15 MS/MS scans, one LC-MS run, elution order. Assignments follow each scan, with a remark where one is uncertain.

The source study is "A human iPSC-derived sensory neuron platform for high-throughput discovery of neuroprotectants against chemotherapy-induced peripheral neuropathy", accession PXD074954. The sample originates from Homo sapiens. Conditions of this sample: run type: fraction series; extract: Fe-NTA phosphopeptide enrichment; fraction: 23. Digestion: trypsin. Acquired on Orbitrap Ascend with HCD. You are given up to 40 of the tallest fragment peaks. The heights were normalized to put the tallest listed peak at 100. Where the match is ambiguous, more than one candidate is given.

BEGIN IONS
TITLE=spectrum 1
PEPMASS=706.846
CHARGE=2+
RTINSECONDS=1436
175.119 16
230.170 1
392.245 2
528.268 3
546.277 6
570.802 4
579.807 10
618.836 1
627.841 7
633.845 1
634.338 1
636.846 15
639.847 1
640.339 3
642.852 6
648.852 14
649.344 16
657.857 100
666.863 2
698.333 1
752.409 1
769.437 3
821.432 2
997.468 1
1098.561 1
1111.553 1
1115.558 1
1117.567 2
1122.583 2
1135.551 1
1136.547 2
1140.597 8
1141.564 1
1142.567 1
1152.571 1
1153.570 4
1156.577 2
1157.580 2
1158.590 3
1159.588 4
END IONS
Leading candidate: (tmtpro)-SVSSSS(ph)YRR
ID confidence: fairly high, 90%
Elemental formula: C49[13C]7H95N16[15N]2O22P | Calculated mass: 1411.6781 Da | Observed mass: 1411.677 Da
What each peak is:
175.12 y1
392.25 b1
752.41 b5
821.43 b6-H3PO4
1140.60 b8-H3PO4
570.80 b8-H3PO4 2+
657.86 precursor-H3PO4 2+
698.33 precursor-NH3 2+

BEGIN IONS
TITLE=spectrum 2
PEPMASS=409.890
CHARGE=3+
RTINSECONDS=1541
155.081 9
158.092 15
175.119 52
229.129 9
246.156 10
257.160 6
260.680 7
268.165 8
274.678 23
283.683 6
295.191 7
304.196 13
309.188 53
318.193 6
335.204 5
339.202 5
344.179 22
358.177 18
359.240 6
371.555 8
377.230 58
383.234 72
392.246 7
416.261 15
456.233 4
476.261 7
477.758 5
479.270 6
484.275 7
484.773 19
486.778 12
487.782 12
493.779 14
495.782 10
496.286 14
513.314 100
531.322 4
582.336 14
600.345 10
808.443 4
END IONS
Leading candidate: (tmtpro)-SRS(ph)PGLAR
ID confidence: high, 99%
Elemental formula: C42[13C]7H88N15[15N]2O17P | Calculated mass: 1226.6457 Da | Observed mass: 1226.648 Da
What each peak is:
175.12 y1
246.16 y2
359.24 y3
416.26 y4
513.31 y5
257.16 y5 2+
392.25 b1
274.68 b2 2+
358.18 b3 2+
158.09 y1-NH3
229.13 y2-NH3
496.29 y5-NH3
582.34 y6-H3PO4
531.32 b2-NH3
309.19 b3-H3PO4 2+
377.23 precursor-H3PO4 3+
155.08 int. PG
268.17 int. PGL
339.20 int. PGLA

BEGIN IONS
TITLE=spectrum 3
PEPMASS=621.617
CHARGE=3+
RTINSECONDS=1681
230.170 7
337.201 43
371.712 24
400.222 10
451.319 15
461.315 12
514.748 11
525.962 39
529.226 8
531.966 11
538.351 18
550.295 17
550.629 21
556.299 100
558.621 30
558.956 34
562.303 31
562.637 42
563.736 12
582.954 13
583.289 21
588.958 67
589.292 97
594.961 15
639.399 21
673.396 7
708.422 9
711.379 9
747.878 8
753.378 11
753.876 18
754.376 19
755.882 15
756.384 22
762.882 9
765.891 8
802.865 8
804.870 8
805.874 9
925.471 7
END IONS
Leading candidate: (tmtpro)-RPDS(ph)GC(cam)S(ph)TSK(tmtpro)
ID confidence: high, 99%
Elemental formula: C57[13C]14H123N17[15N]4O30P2S | Calculated mass: 1861.8292 Da | Observed mass: 1861.829 Da
What each peak is:
451.32 y1
538.35 y2
639.40 y3
461.32 b1
673.40 b3
337.20 b3 2+
529.23 b6 2+
708.42 y4-H3PO4
925.47 y6-H3PO4
371.71 b4-H3PO4 2+
400.22 b5-H3PO4 2+
563.74 b7-H3PO4 2+
588.96 precursor-H3PO4 3+
589.29 precursor-H3PO4 3+ M+1

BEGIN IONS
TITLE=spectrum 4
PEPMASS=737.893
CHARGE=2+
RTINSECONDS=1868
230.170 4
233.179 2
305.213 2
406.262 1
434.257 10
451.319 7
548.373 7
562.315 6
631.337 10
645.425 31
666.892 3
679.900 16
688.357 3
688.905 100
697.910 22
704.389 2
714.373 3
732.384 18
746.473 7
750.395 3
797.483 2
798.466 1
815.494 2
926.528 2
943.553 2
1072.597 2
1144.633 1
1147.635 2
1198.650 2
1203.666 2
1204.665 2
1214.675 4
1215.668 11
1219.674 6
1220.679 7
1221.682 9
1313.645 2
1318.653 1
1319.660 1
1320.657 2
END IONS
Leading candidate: (tmtpro)-EQS(ph)TPPK(tmtpro)
ID confidence: high, 98%
Elemental formula: C49[13C]14H106N11[15N]4O22P | Calculated mass: 1473.7726 Da | Observed mass: 1473.771 Da
What each peak is:
451.32 y1
548.37 y2
645.43 y3
746.47 y4
434.26 b1
562.32 b2
815.49 y5-H3PO4
943.55 y6-H3PO4
631.34 b3-H3PO4
732.38 b4-H3PO4
406.26 a1
688.91 precursor-H3PO4 2+
305.21 whole tag

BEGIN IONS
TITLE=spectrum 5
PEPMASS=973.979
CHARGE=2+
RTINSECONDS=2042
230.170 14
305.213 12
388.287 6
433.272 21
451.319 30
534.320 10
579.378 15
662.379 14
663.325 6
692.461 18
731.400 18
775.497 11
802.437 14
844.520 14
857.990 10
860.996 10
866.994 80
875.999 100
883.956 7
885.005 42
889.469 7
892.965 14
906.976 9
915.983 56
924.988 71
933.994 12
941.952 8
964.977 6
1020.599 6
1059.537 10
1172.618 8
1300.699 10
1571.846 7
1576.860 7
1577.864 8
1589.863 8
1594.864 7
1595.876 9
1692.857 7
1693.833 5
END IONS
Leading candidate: (tmtpro)-QTQS(ph)ASST(ph)LQK(tmtpro)
ID confidence: medium, 80%
Next best: (tmtpro)-QTQS(ph)ASS(ph)TLQK(tmtpro) (very low, 15%)
Observed mass: 1945.943 Da
What each peak is under the best match:
451.32 y1
579.38 y2
692.46 y3
433.27 b1
534.32 b2
662.38 b3
775.50 y4-H3PO4
1020.60 y7-H3PO4
731.40 b4-H3PO4
802.44 b5-H3PO4
889.47 b6-H3PO4
924.99 precursor-H3PO4 2+
964.98 precursor-H2O 2+
305.21 whole tag

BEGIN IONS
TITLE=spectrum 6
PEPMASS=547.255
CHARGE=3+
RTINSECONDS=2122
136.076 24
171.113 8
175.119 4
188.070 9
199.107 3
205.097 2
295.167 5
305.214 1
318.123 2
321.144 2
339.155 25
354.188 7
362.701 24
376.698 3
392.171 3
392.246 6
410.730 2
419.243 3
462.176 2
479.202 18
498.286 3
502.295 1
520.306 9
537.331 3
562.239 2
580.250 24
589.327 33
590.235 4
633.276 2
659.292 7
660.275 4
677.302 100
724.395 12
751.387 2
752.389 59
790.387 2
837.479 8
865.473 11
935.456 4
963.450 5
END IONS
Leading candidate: (tmtpro)-SQS(ph)YIPTSGC(cam)R
ID confidence: high, 99%
Elemental formula: C59[13C]7H108N17[15N]2O25PS | Calculated mass: 1638.7398 Da | Observed mass: 1638.743 Da
What each peak is:
175.12 y1
392.17 y3
479.20 y4
580.25 y5
677.30 y6
339.16 y6 2+
790.39 y7
392.25 b1
520.31 b2
963.45 b5
318.12 y2-NH3
462.18 y4-NH3
562.24 y5-H2O
659.29 y6-H2O
660.28 y6-NH3
502.30 b2-H2O
589.33 b3-H3PO4
752.39 b4-H3PO4
865.47 b5-H3PO4
935.46 a5
171.11 int. PT-CO
199.11 int. PT
136.08 immonium Y
305.21 whole tag

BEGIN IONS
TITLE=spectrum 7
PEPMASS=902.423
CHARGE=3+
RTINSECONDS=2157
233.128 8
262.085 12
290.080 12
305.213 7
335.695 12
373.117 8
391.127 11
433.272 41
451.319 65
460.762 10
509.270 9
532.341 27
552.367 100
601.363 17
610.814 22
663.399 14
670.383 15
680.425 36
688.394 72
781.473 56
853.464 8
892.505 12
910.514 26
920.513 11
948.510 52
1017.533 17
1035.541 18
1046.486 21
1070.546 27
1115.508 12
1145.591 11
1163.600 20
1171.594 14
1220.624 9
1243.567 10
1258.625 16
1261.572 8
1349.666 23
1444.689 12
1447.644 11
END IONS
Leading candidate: (tmtpro)-QVSS(ph)PYSQGESTC(cam)ETQTK(tmtpro)
ID confidence: low, 55%
Next best: (tmtpro)-QVS(ph)SPYSQGESTC(cam)ETQTK(tmtpro) (low, 45%)
Observed mass: 2704.247 Da
What each peak is under the best match:
451.32 y1
552.37 y2
680.43 y3
781.47 y4
910.51 y5
1070.55 y6
1171.59 y7
1258.63 y8
1444.69 y10
433.27 b1
532.34 b2
1046.49 b6
1261.57 b8
1447.64 b10
663.40 y3-NH3
892.51 y5-H2O
601.36 b3-H2O
688.39 b4-H3PO4
948.51 b6-H3PO4
1035.54 b7-H3PO4
1115.51 b7-H2O
1163.60 b8-H3PO4
1243.57 b8-H2O
1220.62 b9-H3PO4
1349.67 b10-H3PO4
262.09 int. TC(cam)
290.08 int. C(cam)E
373.12 int. TC(cam)E-H2O
391.13 int. TC(cam)E
305.21 whole tag

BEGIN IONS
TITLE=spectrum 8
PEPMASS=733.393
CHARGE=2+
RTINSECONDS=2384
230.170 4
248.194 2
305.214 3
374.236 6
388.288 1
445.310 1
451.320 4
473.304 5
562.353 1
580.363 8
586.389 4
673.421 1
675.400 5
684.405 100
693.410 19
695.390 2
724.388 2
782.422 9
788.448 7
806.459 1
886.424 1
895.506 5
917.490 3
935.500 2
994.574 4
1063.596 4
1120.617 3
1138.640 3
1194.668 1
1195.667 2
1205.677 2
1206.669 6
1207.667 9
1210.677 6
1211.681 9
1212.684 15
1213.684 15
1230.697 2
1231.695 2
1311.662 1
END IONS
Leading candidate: (tmtpro)-S(ph)VISDEK(tmtpro)
ID confidence: high, 99%
Elemental formula: C48[13C]14H107N10[15N]4O23P | Calculated mass: 1464.7722 Da | Observed mass: 1464.771 Da
What each peak is:
451.32 y1
580.36 y2
695.39 y3
782.42 y4
895.51 y5
994.57 y6
886.42 b5
562.35 y2-H2O
473.30 b2-H3PO4
586.39 b3-H3PO4
673.42 b4-H3PO4
788.45 b5-H3PO4
917.49 b6-H3PO4
684.41 precursor-H3PO4 2+
724.39 precursor-H2O 2+
305.21 whole tag

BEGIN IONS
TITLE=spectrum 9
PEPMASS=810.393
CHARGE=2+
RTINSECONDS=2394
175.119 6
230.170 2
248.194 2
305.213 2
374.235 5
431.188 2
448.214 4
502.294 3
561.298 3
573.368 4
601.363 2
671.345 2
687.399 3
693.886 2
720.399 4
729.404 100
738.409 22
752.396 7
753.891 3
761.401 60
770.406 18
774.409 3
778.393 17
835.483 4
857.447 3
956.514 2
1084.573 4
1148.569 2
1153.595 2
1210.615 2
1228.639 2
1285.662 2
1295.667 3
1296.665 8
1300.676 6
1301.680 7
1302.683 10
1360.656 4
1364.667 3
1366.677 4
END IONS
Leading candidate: (tmtpro)-S(ph)QVM(ox)NVIGSER
ID confidence: high, 99%
Elemental formula: C57[13C]7H112N17[15N]2O25PS | Calculated mass: 1618.7711 Da | Observed mass: 1618.771 Da
What each peak is:
175.12 y1
448.21 y4
561.30 y5
774.41 y7
1148.57 y10
431.19 y4-NH3
857.45 y8-CH4SO
956.51 y9-CH4SO
1084.57 y10-CH4SO
502.29 b2-H3PO4
601.36 b3-H3PO4
671.35 a3
761.40 precursor-H3PO4 2+
778.39 precursor-CH4SO 2+
305.21 whole tag

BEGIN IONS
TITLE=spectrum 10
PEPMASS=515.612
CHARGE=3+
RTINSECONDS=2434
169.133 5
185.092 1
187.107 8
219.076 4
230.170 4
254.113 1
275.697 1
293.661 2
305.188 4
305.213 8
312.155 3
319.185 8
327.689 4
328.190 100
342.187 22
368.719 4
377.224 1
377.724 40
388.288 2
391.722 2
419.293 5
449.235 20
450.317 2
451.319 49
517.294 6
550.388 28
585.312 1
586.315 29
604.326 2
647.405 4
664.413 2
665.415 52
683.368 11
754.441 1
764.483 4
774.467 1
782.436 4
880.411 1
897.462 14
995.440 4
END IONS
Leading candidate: (tmtpro)-PDS(ph)PVDVK(tmtpro)
ID confidence: high, 99%
Elemental formula: C53[13C]14H112N11[15N]4O23P | Calculated mass: 1543.8144 Da | Observed mass: 1543.814 Da
What each peak is:
451.32 y1
550.39 y2
275.70 y2 2+
665.42 y3
764.48 y4
517.29 b2
880.41 b5
995.44 b6
647.41 y3-H2O
586.32 b3-H3PO4
683.37 b4-H3PO4
782.44 b5-H3PO4
897.46 b6-H3PO4
312.16 int. PVD
305.21 whole tag

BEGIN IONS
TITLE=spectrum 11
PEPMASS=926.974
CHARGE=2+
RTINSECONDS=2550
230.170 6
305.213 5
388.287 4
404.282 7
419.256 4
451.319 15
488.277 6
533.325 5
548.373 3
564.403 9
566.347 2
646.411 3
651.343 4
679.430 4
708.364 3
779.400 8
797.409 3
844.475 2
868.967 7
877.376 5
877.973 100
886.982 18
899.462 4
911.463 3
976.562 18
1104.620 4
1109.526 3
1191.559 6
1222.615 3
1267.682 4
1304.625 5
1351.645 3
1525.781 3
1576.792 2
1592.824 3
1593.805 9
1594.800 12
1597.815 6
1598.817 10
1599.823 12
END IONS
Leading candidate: (tmtpro)-NS(ph)YGAPAEDIK(tmtpro)
ID confidence: high, 99%
Elemental formula: C66[13C]14H128N15[15N]4O28P | Calculated mass: 1851.9265 Da | Observed mass: 1851.933 Da
What each peak is:
451.32 y1
564.40 y2
679.43 y3
976.56 y6
1104.62 y8
1267.68 y9
419.26 b1
877.38 b5
488.28 b2-H3PO4
651.34 b3-H3PO4
708.36 b4-H3PO4
779.40 b5-H3PO4
1191.56 b9-H3PO4
877.97 precursor-H3PO4 2+
305.21 whole tag

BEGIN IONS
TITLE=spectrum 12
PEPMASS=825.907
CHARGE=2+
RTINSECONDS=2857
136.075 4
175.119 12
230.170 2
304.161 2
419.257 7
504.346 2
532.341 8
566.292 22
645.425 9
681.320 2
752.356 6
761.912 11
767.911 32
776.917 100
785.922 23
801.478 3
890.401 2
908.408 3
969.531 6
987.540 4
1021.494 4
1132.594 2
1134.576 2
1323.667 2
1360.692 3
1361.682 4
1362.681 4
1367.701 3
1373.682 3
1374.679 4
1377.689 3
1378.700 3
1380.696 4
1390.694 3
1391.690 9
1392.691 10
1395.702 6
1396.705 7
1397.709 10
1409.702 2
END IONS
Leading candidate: (tmtpro)-NILSS(ph)ADYVER
ID confidence: low, 60%
Next best: (tmtpro)-NILS(ph)SADYVER (low, 40%)
Observed mass: 1649.799 Da
What each peak is under the best match:
175.12 y1
304.16 y2
566.29 y4
681.32 y5
752.36 y6
419.26 b1
532.34 b2
645.43 b3
908.41 y8-H3PO4
1021.49 y9-H3PO4
1134.58 y10-H3PO4
801.48 b5-H3PO4
987.54 b7-H3PO4
504.35 a2
776.92 precursor-H3PO4 2+
136.08 immonium Y

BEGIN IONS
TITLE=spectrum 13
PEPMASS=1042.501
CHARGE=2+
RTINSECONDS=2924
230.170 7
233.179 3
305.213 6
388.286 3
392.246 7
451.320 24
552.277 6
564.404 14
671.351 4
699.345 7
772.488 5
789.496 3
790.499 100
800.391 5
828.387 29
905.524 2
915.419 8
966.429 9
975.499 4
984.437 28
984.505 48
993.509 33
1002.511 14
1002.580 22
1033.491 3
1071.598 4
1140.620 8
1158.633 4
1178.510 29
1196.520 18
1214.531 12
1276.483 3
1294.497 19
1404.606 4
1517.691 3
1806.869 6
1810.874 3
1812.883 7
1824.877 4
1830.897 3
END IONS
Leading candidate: (tmtpro)-SC(cam)FESS(ph)PDPELK(tmtpro)
ID confidence: high, 99%
Elemental formula: C75[13C]14H141N16[15N]4O32PS | Calculated mass: 2082.9830 Da | Observed mass: 2082.987 Da
What each peak is:
451.32 y1
564.40 y2
790.50 y4
905.52 y5
1002.58 y6
392.25 b1
552.28 b2
699.35 b3
828.39 b4
915.42 b5
1294.50 b8
772.49 y4-H2O
1071.60 y7-H3PO4
1158.63 y8-H3PO4
984.44 b6-H3PO4
1196.52 b8-H3PO4
1276.48 b8-H2O
671.35 a3
800.39 a4
993.51 precursor-H3PO4 2+
1033.49 precursor-H2O 2+
305.21 whole tag

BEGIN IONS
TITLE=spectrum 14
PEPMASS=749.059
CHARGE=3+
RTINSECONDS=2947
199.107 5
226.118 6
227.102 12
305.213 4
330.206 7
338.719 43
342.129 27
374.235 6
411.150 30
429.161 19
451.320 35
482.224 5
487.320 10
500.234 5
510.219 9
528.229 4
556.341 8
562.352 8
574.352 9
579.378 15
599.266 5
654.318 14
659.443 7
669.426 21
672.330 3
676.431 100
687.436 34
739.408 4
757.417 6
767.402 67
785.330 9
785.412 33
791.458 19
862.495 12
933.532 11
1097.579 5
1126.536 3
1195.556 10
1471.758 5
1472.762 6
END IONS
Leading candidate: (tmtpro)-S(ph)LSIPEDSVAADPQK(tmtpro)
ID confidence: high, 99%
Elemental formula: C82[13C]14H160N19[15N]4O35P | Calculated mass: 2244.1536 Da | Observed mass: 2244.155 Da
What each peak is:
451.32 y1
579.38 y2
676.43 y3
338.72 y3 2+
791.46 y4
862.50 y5
933.53 y6
672.33 b3
785.41 b4
1126.54 b7
562.35 y2-NH3
330.21 y3-NH3 2+
487.32 b2-H3PO4
574.35 b3-H3PO4
654.32 b3-H2O
687.44 b4-H3PO4
767.40 b4-H2O
1195.56 b8-H2O
1471.76 b12-H3PO4
757.42 a4
199.11 int. PE-CO
226.12 int. PQ
227.10 int. PE
342.13 int. PED
429.16 int. PEDS
528.23 int. PEDSV
599.27 int. PEDSVA
305.21 whole tag
1472.76 b12-H3PO4 M+1

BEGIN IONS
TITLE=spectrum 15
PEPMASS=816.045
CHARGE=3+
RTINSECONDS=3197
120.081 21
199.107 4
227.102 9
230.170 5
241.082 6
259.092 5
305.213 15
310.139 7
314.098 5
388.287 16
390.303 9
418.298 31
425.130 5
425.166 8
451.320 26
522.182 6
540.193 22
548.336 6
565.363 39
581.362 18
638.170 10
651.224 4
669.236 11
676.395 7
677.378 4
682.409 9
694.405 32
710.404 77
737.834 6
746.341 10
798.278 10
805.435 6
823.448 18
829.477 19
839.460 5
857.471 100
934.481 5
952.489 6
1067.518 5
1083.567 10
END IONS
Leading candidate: (tmtpro)-IYEFPET(ph)DDEEENK(tmtpro)
ID confidence: high, 99%
Elemental formula: C92[13C]14H159N18[15N]4O41P | Calculated mass: 2445.1122 Da | Observed mass: 2445.113 Da
What each peak is:
451.32 y1
565.36 y2
694.41 y3
823.45 y4
952.49 y5
1067.52 y6
418.30 b1
581.36 b2
710.40 b3
857.47 b4
1083.57 b6
548.34 y2-NH3
676.40 y3-H2O
677.38 y3-NH3
805.44 y4-H2O
934.48 y5-H2O
746.34 y10-H3PO4 2+
839.46 b4-H2O
390.30 a1
682.41 a3
829.48 a4
199.11 int. PE-CO
227.10 int. PE
241.08 int. EE-H2O
259.09 int. EE
638.17 int. PET(ph)DD
120.08 immonium F
305.21 whole tag